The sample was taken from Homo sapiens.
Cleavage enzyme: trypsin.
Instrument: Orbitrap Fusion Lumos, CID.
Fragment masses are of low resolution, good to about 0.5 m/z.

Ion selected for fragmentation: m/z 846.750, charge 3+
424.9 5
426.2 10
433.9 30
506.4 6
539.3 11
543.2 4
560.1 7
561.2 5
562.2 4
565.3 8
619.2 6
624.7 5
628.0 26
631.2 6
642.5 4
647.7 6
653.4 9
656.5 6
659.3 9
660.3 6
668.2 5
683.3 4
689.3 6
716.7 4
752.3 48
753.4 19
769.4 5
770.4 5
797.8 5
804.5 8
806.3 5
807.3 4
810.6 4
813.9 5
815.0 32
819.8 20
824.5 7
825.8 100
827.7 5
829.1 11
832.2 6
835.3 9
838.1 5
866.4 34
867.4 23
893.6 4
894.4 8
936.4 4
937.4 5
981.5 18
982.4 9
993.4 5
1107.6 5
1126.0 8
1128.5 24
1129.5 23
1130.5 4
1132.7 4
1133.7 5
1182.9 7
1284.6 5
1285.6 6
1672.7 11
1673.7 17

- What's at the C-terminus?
  Arginine [R].

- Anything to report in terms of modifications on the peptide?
  Yes. Modification list: a TMT 6/10/11-plex tag on the N-terminus, oxidation on M3 and oxidation on M9.

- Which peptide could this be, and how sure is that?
  [+229.1629]-YIM[+15.9949]VPSGNM[+15.9949]GVFDPTEIHNR
How sure: very strong, 99%

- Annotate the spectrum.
  752.3 b4, 866.4 y7, 433.9 y7²⁺, 628.0 b9²⁺, 1128.5 y9, 867.4 y7 M+1, 753.4 b4 M+1, 981.5 y8, 1672.7 b13, 539.3 y4, 426.2 y3, 653.4 b3, 982.4 y8 M+1, 506.4 b2, 1284.6 y11, 770.4 b12-H2O²⁺, 1107.6 b8, 668.2 y5, 769.4 y6, 993.4 b7, 936.4 b6

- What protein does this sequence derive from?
  Protein cornichon homolog 4 (CNIH4, Q9P003), residues 85 to 104.

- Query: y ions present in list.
  y3, y4, y5, y6, y7, y8, y9 and y11.